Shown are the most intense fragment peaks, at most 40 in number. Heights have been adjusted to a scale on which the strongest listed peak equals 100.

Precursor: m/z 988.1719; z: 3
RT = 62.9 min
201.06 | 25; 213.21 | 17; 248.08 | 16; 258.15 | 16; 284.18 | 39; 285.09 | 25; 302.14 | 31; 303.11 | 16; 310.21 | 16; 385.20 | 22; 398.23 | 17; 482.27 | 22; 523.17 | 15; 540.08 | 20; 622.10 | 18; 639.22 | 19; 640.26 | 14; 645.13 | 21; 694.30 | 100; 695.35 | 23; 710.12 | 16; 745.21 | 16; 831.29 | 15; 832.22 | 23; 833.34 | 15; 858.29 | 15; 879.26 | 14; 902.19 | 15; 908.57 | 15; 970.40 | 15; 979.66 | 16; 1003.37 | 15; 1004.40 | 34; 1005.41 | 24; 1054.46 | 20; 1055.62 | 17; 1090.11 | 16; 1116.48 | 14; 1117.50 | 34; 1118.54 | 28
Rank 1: VIPDANAAVAQLQAGDINFFNVPATDYK
Probability correct: 0.60
Neutral mass: 2961.494 Da
Fragment assignments: 694.30 y6 | 695.35 y6 M+1 | 1054.46 y9 | 213.21 b2 or y3++ | 310.21 y2 or b3

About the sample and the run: The sample originates from Bacillus subtilis subsp. subtilis NCIB 3610 = ATCC 6051 = DSM 10. Digest: trypsin. Fragmentation mode: HCD. Fragments were measured at unit resolution, so match them within 0.5 m/z.